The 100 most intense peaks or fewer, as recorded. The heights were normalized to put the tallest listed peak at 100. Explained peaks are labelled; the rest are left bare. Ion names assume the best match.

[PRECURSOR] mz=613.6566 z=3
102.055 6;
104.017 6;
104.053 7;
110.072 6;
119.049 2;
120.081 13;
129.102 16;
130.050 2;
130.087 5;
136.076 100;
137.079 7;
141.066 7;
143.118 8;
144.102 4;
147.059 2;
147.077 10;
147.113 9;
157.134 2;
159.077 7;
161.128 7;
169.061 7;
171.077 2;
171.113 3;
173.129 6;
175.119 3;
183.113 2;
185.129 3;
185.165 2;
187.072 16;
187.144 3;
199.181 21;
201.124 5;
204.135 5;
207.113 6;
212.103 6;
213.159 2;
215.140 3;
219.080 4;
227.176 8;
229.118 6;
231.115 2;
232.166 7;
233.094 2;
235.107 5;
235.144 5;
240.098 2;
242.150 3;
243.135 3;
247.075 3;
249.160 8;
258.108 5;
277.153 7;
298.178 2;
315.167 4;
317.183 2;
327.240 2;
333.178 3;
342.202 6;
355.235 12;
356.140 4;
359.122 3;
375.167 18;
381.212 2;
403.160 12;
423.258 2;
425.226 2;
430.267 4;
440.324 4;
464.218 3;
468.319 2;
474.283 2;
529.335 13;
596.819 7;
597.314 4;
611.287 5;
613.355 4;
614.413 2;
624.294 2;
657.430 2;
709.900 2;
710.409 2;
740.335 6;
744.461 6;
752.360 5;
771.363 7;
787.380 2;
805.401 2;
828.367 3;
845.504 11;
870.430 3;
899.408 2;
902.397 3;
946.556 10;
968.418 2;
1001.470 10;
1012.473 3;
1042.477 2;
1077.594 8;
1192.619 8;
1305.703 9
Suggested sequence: unknown

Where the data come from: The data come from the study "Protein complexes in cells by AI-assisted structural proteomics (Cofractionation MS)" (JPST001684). The sample material stems from Bacillus subtilis subsp. subtilis str. 168. Sample conditions: strain: 168. Proteins were digested with trypsin. Instrument: Q Exactive.